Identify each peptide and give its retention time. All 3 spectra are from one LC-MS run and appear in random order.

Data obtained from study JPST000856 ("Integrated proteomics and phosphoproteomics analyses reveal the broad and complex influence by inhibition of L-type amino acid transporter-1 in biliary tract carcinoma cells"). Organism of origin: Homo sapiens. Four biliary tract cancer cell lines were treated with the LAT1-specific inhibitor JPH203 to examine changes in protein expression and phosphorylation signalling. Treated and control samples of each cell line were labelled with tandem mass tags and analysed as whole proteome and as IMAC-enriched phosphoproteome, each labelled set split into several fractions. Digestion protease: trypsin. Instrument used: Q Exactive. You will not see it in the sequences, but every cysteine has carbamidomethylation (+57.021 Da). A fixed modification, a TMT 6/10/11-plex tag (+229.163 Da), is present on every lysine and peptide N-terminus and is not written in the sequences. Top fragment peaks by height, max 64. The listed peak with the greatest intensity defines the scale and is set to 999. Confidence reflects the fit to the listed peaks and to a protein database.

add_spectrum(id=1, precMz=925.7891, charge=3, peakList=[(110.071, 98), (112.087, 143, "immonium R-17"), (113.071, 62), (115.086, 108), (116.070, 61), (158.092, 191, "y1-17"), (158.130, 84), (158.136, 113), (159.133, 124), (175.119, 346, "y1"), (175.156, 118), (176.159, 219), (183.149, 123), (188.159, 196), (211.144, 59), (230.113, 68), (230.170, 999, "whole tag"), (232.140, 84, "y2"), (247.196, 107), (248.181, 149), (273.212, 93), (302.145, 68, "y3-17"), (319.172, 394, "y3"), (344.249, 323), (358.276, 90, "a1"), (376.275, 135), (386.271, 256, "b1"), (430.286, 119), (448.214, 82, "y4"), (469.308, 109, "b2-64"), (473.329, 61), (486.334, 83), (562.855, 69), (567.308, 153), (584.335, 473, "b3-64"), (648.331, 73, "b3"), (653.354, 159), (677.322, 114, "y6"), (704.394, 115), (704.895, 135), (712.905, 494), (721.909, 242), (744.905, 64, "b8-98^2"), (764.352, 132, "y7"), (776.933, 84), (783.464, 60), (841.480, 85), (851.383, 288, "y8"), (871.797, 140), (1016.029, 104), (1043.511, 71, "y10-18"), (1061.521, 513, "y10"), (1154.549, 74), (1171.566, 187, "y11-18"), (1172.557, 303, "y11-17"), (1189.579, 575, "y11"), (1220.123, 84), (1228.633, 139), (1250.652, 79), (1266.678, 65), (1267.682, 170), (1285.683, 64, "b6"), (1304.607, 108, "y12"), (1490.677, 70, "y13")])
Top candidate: RM[+15.9949]DS[+79.9663]LKWDQPISSTQESGR
Estimated probability: 99%
RT (min): 57.3

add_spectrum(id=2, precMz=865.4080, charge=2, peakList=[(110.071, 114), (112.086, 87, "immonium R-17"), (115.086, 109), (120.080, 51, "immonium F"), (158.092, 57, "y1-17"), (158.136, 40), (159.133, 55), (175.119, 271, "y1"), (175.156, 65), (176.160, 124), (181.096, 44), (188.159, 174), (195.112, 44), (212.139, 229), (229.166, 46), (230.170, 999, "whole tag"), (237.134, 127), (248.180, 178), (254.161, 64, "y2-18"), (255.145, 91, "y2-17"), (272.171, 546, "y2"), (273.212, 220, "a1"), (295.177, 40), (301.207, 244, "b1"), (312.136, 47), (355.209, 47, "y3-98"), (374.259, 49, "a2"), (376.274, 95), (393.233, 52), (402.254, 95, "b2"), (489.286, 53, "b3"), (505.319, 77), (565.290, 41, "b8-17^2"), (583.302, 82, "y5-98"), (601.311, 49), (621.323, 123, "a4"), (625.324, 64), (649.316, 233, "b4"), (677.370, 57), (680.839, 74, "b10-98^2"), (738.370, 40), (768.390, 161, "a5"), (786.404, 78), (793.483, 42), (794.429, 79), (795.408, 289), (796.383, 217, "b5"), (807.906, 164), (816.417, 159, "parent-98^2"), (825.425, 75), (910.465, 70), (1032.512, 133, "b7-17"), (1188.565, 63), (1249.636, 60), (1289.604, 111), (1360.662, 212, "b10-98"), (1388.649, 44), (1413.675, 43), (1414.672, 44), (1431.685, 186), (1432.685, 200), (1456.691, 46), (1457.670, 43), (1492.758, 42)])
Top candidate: ATSCFPRPMT[+79.9663]PR
Estimated probability: 99%
RT (min): 52.8

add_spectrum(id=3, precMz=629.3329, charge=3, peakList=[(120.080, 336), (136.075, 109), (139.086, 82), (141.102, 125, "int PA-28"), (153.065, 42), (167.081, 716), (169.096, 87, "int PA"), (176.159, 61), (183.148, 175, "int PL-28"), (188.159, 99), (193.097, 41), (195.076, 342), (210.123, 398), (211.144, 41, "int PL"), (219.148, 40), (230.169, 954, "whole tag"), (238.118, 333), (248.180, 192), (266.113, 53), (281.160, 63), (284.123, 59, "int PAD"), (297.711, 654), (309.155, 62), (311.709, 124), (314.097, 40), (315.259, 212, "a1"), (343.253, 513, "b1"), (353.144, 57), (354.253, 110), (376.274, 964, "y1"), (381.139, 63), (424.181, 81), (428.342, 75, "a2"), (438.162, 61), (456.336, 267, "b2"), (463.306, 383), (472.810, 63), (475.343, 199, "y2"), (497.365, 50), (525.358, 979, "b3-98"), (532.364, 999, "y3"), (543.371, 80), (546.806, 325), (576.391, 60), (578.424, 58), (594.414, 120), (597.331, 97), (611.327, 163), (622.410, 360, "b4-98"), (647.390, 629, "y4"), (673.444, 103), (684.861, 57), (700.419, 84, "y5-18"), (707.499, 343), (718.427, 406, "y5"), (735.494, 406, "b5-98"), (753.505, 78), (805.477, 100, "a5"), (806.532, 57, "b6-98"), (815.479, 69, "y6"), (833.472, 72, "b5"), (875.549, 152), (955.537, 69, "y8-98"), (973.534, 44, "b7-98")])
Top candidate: LIS[+79.9663]PLAS[+79.9663]PADGVK
Estimated probability: 99%
RT (min): 80.7